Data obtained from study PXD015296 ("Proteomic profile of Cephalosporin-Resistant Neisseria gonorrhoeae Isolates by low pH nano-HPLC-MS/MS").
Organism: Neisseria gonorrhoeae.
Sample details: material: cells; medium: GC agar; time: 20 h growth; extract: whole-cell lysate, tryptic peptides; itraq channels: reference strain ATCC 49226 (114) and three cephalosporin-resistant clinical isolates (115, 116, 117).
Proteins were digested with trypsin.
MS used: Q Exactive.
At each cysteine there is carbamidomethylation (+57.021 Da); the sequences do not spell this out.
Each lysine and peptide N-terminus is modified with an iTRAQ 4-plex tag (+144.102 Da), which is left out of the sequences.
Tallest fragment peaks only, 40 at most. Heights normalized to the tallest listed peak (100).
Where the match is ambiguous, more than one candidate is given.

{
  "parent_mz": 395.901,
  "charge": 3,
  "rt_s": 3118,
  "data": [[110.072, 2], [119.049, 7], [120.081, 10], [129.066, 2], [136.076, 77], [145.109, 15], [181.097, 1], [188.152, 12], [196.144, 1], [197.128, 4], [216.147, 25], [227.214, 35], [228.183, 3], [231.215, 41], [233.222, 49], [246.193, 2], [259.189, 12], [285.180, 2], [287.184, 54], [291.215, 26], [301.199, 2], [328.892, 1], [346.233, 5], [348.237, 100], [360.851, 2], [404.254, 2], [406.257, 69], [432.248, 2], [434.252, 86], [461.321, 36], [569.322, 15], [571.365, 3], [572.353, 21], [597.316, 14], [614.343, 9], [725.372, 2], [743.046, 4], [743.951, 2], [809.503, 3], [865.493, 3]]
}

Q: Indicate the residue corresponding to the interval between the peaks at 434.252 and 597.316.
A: Peak-to-peak difference 163.064; matches tyrosine (Y), residue mass 163.063.

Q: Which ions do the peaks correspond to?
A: {"y1": 291.215, "y2": 348.237, "y3": 461.321, "b1": 216.147, "b2": 287.184, "b3": 434.252, "b4": 597.316, "b5": 725.372, "y4-H2O": 571.365, "y4-NH3": 572.353, "a1": 188.152, "a2": 259.189, "a3": 406.257, "a4": 569.322, "imm(F)": 120.081, "imm(Y)": 136.076, "tag ion": 145.109}

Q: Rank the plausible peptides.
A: AAFYQLGK
Confidence: confident

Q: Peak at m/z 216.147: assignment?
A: Ion: b1. m/z: 216.147. Corresponds to the first residue (A), charge 1+.

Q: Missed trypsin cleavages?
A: None present.